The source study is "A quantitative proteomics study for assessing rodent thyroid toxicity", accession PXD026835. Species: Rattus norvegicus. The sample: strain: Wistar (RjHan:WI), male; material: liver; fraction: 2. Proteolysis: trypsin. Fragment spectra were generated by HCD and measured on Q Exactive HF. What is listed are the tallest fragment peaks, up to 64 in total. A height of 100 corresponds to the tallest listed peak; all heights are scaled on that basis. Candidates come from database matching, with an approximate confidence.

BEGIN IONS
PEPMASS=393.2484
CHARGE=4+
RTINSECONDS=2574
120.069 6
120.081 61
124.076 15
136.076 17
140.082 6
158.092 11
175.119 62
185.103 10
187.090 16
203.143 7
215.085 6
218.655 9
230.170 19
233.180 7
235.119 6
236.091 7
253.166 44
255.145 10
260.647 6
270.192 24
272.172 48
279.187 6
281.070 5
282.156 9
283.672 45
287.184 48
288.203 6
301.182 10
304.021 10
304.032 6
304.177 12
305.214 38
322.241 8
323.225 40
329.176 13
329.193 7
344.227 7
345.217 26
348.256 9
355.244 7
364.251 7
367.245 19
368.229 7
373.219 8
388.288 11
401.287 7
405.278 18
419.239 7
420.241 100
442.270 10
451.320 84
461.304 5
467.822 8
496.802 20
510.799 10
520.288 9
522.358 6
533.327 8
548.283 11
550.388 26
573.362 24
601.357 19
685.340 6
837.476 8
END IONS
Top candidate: (+304.21)-DIRPPHVK(+304.21) - confident, 99%
PTMs: a TMTpro tag on the N-terminus and a TMTpro tag on K8
Precursor error: -0.2 ppm
Share of listed intensity explained: 29%
Neutral mass: 1568.964 Da
Stretches of unproven order: none
Annotated peaks:
451.320	y1+
550.388	y2+
344.227	y3++
420.241	b1+
533.327	b2+
345.217	b3++
442.270	b5++
510.799	b6++
367.245	int IRP
305.214	intact tag